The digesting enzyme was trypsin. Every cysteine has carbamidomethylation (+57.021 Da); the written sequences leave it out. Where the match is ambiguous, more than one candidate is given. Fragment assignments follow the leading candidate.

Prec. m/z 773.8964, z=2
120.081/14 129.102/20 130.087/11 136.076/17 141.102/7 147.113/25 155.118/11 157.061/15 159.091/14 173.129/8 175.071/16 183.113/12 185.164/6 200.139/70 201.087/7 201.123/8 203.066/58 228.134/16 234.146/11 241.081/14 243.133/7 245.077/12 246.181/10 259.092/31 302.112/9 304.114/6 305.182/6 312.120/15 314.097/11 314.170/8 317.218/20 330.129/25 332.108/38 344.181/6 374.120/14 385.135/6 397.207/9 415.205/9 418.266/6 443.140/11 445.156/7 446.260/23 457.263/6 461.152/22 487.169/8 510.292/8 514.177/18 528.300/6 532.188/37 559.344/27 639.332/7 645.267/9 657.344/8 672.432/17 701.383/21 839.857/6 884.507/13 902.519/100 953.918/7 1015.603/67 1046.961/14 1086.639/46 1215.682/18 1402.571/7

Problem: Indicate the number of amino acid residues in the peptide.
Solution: 14 residues in total.

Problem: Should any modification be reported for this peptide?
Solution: Nope.

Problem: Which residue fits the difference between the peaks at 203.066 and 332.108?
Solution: For a gap of 129.042, the match is glutamate (E), with residue mass 129.043.

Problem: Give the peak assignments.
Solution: y1 (147.11), y2 (246.18), y3 (317.22), y4 (446.26), y5 (559.34), y6 (672.43), y8 (902.52), y9 (1015.60), y10 (1086.64), y11 (1215.68), b2 (203.07), b3 (332.11), b4 (461.15), b5 (532.19), b6 (645.27), y1-H2O (129.10), y1-NH3 (130.09), y8-H2O (884.51), b3-H2O (314.10), b4-H2O (443.14), b5-H2O (514.18), a2 (175.07), a3 (304.11), EA internal (201.09), EE-H2O internal (241.08), IE internal (243.13), DE internal (245.08), EE internal (259.09), EEA-H2O internal (312.12), EAI internal (314.17), EEA internal (330.13), IET internal (344.18), DEE internal (374.12), DEEA internal (445.16), IETI internal (457.26)

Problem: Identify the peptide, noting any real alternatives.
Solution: SDEEAIETILEAVK 99%

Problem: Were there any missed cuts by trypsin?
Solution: Missed cleavages: none.

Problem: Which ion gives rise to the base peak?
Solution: The identity of the m/z 902.519 peak is y8: the last 8 residues (ETILEAVK), charge 1+.

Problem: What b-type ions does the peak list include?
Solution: b2, b3, b4, b5 and b6.

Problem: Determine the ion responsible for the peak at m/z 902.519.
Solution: mz=902.519; ion=y8; description=the last 8 residues (ETILEAVK), charge 1+